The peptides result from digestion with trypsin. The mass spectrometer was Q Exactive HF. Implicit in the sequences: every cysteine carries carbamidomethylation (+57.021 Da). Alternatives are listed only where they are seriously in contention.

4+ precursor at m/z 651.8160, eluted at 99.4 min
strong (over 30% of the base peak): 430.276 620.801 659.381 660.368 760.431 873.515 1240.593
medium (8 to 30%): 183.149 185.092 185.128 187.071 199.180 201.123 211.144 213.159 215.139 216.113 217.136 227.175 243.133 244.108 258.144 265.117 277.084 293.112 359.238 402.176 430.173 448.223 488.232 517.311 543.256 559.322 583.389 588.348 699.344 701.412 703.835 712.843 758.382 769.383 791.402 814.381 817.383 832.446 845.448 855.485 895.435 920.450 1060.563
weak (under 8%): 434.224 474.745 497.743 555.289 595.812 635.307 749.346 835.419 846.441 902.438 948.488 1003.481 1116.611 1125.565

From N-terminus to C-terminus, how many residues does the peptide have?
22 residues.

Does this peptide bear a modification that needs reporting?
Yes. To report: oxidation on M14.

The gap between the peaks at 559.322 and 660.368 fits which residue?
The spacing comes out at 101.046. That corresponds to threonine (T), residue mass 101.048.

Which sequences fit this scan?
YEIHRDPTLDPSLM[Oxidation]EMTEAALR
Reliability: confident

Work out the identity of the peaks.
359.238 is y(3), 430.276 is y(4), 559.322 is y(5), 660.368 is y(6), 791.402 is y(7), 920.450 is y(8), 293.112 is b(2), 543.256 is b(4), 814.381 is b(6), 1125.565 is b(9), 1240.593 is b(10), 620.801 is b(10)++, 712.843 is b(12)++, 769.383 is b(13)++, 749.346 is b(19)+++, 902.438 is y(8)-H2O, 1003.481 is y(9)-CH4SO, 497.743 is b(8)-H2O++, 703.835 is b(12)-H2O++, 265.117 is a(2)

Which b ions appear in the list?
b2, b4, b6, b9, b10, b12, b13 and b19.

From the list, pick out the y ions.
y3, y4, y5, y6, y7 and y8.